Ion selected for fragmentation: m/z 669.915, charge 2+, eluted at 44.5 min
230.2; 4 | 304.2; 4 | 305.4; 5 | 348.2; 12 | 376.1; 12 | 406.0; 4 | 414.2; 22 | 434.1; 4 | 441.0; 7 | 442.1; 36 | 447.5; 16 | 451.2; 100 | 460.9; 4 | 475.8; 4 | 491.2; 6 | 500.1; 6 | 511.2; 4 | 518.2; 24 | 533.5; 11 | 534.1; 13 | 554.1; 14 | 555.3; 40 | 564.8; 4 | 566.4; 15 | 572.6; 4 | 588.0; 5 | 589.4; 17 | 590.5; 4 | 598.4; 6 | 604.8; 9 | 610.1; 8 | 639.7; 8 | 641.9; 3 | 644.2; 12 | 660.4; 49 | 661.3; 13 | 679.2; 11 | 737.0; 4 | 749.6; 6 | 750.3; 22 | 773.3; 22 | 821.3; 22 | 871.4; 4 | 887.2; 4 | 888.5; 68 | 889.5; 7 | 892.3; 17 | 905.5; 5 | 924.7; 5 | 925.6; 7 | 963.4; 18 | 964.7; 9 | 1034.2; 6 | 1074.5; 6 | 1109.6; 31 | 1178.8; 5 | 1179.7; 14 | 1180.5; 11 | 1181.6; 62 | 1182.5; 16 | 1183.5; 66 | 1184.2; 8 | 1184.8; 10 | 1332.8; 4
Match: (+304.21)-AAAAALDK(+304.21) [0.99]
PTMs: a TMTpro tag on the N-terminus and a TMTpro tag on K8
Formula: C47[13C]14H105N11[15N]4O17
Explained intensity: 47%
Bond coverage: 7 of 7
Peptide ends: one end was not made by the enzyme
Residues the ladder does not order: none
Interpreted peaks: 348.2 is a(1); 376.1 is b(1); 434.1 is y(1)-NH3; 447.5 is b(2); 451.2 is y(1); 500.1 is b(3)-H2O; 518.2 is b(3); 566.4 is y(2); 589.4 is b(4); 590.5 is b(4) isotope; 660.4 is b(5); 661.3 is b(5) isotope; 679.2 is y(3); 750.3 is y(4); 773.3 is b(6); 821.3 is y(5); 888.5 is b(7); 889.5 is b(7) isotope; 892.3 is y(6); 963.4 is y(7)

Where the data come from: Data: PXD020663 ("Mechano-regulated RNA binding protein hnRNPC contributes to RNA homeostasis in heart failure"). The sample is from Homo sapiens. Cleavage enzyme: trypsin. Fragmentation by CID; spectra measured on Orbitrap Fusion Lumos. Fragment masses are of low resolution, good to about 0.5 m/z.